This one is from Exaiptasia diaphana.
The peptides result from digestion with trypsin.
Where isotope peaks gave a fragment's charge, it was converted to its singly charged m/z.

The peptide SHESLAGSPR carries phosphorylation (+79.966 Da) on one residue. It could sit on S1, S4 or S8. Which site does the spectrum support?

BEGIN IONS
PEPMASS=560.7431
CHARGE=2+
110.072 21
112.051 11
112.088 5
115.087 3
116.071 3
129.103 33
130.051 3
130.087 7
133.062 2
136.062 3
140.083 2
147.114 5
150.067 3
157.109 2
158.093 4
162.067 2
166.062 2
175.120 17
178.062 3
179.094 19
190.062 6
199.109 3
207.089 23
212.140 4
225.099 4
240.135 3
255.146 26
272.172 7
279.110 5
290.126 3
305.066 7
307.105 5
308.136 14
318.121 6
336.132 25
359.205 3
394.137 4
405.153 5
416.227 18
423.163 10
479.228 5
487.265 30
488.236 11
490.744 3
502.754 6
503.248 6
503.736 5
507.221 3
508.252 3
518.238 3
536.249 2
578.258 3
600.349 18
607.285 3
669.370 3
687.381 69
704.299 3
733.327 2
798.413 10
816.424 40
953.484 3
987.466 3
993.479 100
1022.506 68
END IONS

Localized to S1: S(ph)HESLAGSPR. Compatible with b2+ at 305.066, y7+ at 687.381 and y8+ at 816.424: S1. Not compatible: S4. Supporting ion data: y5+ at 487.265, y7+ at 687.381 and y8+ at 816.424. Fit: S1, not S8.

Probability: 0.99
Fragment annotation: 110.07 (Imm-H), 112.09 (Imm-R-NH3), 157.11 (y1-H2O+), 158.09 (y1-NH3+), 175.12 (y1+), 207.09 (b2-H3PO4+), 255.15 (y2-NH3+), 272.17 (y2+), 305.07 (b2+), 336.13 (b3-H3PO4+), 359.21 (y3+), 416.23 (y4+), 423.16 (b4-H3PO4+), 487.27 (y5+), 536.25 (b5-H3PO4+), 600.35 (y6+), 607.29 (b6-H3PO4+), 669.37 (y7-H2O+), 687.38 (y7+), 798.41 (y8-H2O+), 816.42 (y8+), 953.48 (y9+)